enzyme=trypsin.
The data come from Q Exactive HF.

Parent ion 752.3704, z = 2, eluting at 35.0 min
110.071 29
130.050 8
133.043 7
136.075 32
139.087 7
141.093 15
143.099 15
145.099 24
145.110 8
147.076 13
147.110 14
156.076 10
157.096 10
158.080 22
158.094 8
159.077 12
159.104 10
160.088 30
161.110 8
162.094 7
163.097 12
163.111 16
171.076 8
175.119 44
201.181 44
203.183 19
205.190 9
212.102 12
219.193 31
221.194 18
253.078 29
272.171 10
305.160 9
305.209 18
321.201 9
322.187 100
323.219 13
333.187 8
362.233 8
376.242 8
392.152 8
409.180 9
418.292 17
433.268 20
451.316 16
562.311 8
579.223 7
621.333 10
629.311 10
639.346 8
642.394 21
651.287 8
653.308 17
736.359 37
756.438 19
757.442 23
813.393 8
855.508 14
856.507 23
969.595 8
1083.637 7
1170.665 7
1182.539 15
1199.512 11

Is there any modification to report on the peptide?
Yes, record an iTRAQ 8-plex tag on the N-terminus.

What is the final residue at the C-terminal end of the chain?
Arginine, R.

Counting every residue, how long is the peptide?
10 residues long.

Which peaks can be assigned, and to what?
y1-NH3 158.094
y1 175.119
y2-NH3 305.160
cleaved tag 305.209
y2 322.187
b1 433.268
b2 562.311
y7 813.393
b8 1182.539

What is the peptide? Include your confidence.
{"[+304.2054]-QEEGATFDFR": "very strong"}

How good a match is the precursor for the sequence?
That is an error of -3.0 ppm, since the calculated m/z is 752.3727.

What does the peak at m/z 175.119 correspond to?
The peak at m/z 175.119 is assigned to y1, which represents the last residue (R), charge 1+.

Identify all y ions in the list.
y1, y2 and y7.

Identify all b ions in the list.
b1, b2 and b8.